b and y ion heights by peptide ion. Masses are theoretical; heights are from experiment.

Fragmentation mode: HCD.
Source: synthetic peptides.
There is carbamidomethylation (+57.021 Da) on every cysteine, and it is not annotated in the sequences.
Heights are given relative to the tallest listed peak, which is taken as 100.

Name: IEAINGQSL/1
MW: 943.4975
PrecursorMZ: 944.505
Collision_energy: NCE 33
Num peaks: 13
132.1019 3 y_1
219.1339 5 y_2
243.1339 58 b_2
314.1711 100 b_3
347.1925 3 y_3
404.2140 1 y_4
427.2551 9 b_4
518.2569 5 y_5
541.2980 3 b_5
598.3195 6 b_6
631.3409 2 y_6
726.3781 2 b_7
813.4101 1 b_8

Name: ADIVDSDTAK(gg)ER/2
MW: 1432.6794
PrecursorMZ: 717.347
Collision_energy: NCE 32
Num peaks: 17
175.1190 6 y_1
187.0713 4 b_2
300.1554 39 b_3
304.1616 5 y_2
399.2238 4 b_4
460.7253 3 y_7^2+
518.2387 2 y_8^2+
546.2994 7 y_3
567.7729 3 y_9^2+
617.3365 10 y_4
624.3149 2 y_10^2+
718.3842 21 y_5
833.4112 16 y_6
920.4432 43 y_7
1035.4701 100 y_8
1134.5386 41 y_9
1247.6227 2 y_10

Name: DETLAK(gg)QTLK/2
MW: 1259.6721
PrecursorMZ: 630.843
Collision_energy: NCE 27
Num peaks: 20
147.1128 66 y_1
245.0768 39 b_2
260.1969 10 y_2
346.1245 36 b_3
361.2445 8 y_3
401.7427 5 y_6^2+
458.2847 7 y_7^2+
459.2086 8 b_4
489.3031 18 y_4
501.2485 5 b_8^2+
508.8086 36 y_8^2+
530.2457 8 b_5
557.7906 8 b_9^2+
573.3299 26 y_9^2+
731.4410 43 y_5
772.3835 7 b_6
802.4781 100 y_6
915.5622 43 y_7
1016.6099 37 y_8
1114.5739 31 b_9

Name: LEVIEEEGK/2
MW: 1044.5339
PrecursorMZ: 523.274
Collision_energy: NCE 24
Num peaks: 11
204.1343 3 y_2
243.1339 84 b_2
333.1768 2 y_3
342.2024 20 b_3
402.2109 8 y_7^2+
455.2864 3 b_4
462.2195 5 y_4
591.2620 23 y_5
704.3461 45 y_6
803.4146 100 y_7
932.4571 15 y_8

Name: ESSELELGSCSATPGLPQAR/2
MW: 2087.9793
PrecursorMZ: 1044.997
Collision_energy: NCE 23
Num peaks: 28
175.1190 3 y_1
246.1561 3 y_2
433.1565 3 b_4
471.2674 55 y_4
546.2406 5 b_5
584.3515 2 y_5
641.3729 2 y_6
675.2832 11 b_6
738.4257 100 y_7
772.3803 1 y_15^2+
788.3672 15 b_7
828.9223 3 y_16^2+
839.4734 20 y_8
845.3887 5 b_8
910.5105 6 y_9
932.4207 5 b_9
936.9597 2 y_18^2+
997.5425 10 y_10
1092.4514 4 b_10
1157.5731 8 y_11
1179.4834 2 b_11
1244.6052 9 y_12
1250.5205 8 b_12
1301.6267 28 y_13
1351.5682 30 b_13
1414.7107 11 y_14
1543.7533 5 y_15
1618.7264 8 b_16

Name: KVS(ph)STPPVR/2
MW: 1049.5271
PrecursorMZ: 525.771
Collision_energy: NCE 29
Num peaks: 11
175.1190 21 y_1
228.1707 36 b_2
371.2401 7 y_3
395.1690 5 b_3
468.2929 100 y_4
569.3406 17 y_5
583.2487 9 b_5
656.3726 45 y_6
823.3710 32 y_7
876.4227 4 b_8
922.4394 6 y_8

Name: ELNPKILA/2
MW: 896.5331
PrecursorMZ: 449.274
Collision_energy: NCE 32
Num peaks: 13
203.1390 44 y_2
243.1339 40 b_2
271.1891 18 y_5^2+
316.2231 4 y_3
328.2105 1 y_6^2+
357.1768 9 b_3
444.3181 29 y_4
541.3708 100 y_5
582.3246 10 b_5
655.4138 28 y_6
695.4086 37 b_6
768.4978 1 y_7
808.4927 6 b_7

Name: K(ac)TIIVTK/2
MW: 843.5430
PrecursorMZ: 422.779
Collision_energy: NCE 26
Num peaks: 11
147.1128 32 y_1
248.1605 66 y_2
272.1605 44 b_2
347.2289 47 y_3
385.2445 33 b_3
460.3130 40 y_4
498.3286 19 b_4
573.3970 100 y_5
597.3970 8 b_5
674.4447 84 y_6
698.4447 3 b_6

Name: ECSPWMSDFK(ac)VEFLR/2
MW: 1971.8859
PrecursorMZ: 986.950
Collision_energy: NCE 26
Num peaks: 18
175.1190 11 y_1
288.2030 11 y_2
290.0805 7 b_2
377.1125 12 b_3
435.2714 12 y_3
564.3140 28 y_4
663.3824 13 y_5
750.3712 5 y_11^2+
791.2851 5 b_6
798.8976 100 y_12^2+
842.4136 28 y_13^2+
980.5564 20 y_7
1095.5834 24 y_8
1182.6154 94 y_9
1313.6559 66 y_10
1499.7351 16 y_11
1596.7880 36 y_12
1683.8199 12 y_13